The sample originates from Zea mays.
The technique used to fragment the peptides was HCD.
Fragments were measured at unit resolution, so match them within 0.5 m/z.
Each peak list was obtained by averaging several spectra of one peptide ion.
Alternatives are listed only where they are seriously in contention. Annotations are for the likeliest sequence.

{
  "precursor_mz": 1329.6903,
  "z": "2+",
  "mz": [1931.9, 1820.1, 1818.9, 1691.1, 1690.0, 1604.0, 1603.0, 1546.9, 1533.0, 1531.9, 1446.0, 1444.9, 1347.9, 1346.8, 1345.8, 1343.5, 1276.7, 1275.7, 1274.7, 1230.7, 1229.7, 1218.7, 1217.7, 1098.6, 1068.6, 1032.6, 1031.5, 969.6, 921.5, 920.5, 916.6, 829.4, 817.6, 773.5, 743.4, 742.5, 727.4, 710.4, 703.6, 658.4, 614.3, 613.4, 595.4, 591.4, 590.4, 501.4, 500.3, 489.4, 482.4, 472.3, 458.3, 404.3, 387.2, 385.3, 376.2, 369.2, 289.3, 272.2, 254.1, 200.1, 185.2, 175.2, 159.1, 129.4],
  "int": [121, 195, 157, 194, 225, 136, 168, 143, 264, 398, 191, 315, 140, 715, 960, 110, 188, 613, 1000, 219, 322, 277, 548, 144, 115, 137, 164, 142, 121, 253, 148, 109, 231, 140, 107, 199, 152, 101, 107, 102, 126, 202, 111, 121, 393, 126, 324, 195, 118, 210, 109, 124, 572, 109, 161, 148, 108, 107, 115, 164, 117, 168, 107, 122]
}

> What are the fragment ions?
175.2 y1 +R; 289.3 y2 +N; 376.2 y3 +S; 489.4 y4 +L; 590.4 y5 +T; 703.6 y6 +I; 817.6 y7 +N; 916.6 y8 +V; 1217.7 y11 +PGF; 1274.7 y12 +G; 1345.8 y13 +A; 1444.9 y14 +V; 1531.9 y15 +S; 1603.0 y16 +A; 1690.0 y17 +S; 1818.9 y18 +E; 614.3 b6; 727.4 b7 +I; 969.6 b9 +IE; 272.2 y2-17; 472.3 y4-17; 482.4 b5-17; 710.4 b7-17; 200.1 a2; 591.4 y5 isotope; 1218.7 y11 isotope; 1275.7 y12 isotope; 1346.8 y13 isotope; 1446.0 y14 isotope; 1533.0 y15 isotope; 1604.0 y16 isotope; 1691.1 y17 isotope; 1820.1 y18 isotope

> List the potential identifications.
* NLPSSDIIESASVAGPGFVNITLSNR (99%)